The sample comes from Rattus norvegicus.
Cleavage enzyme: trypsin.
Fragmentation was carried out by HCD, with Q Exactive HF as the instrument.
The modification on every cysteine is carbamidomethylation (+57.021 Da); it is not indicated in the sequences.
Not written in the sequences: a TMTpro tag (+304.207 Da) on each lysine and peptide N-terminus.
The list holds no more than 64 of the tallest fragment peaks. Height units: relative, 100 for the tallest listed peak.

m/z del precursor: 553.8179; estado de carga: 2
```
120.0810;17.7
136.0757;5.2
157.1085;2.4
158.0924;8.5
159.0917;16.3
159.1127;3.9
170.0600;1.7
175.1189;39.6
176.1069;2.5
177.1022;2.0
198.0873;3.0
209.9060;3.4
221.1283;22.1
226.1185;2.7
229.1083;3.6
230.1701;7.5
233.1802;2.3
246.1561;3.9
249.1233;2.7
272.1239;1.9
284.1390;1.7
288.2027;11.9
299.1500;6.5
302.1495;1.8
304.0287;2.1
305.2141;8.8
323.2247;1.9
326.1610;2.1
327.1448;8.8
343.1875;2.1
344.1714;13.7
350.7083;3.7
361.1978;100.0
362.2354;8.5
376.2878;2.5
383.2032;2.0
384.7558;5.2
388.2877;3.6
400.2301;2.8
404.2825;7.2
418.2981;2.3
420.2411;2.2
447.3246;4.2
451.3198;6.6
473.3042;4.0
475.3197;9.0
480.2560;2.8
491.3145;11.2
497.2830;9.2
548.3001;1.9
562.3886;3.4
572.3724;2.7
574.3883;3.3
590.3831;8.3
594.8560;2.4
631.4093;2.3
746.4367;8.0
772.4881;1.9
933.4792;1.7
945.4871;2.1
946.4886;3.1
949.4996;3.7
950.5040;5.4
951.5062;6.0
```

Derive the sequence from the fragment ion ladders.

Precursor: m/z 553.8179; charge: 2+; neutral mass: 1105.621 Da.

Beginning at a proton (1.007), read the b ions from the N-terminus:
b1 362.2354: +361.2281 = G with the terminal +304.21
b2 475.3197: +113.0843 = L/I
b3 574.3883: +99.0686 = V
b4 631.4093: +57.0210 = G
b5 746.4367: +115.0274 = D
The last b ion falls 342.18 short of MH+ minus water, which corresponds to tentatively R + W, order unknown

So far the sequence reads GLVGD<gap 342.18>, with masses in place of the unread parts. Read L as L or I.

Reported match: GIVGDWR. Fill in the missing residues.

WR weighs 342.180, for the gap of 342.18.
Whole peptide: calculated 1105.620 Da, measured 1105.621.

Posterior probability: 0.95
Peak annotations:
m/z 361.20: y2
m/z 175.12: y1
m/z 159.09: W immonium
m/z 344.17: y2-NH3
m/z 475.32: b2
m/z 305.21: tag ion
m/z 158.09: y1-NH3
m/z 362.24: b1
m/z 746.44: b5
m/z 447.32: a2
m/z 574.39: b3
m/z 157.11: y1-H2O
m/z 631.41: b4
m/z 343.19: y2-H2O
m/z 272.12: int. VGD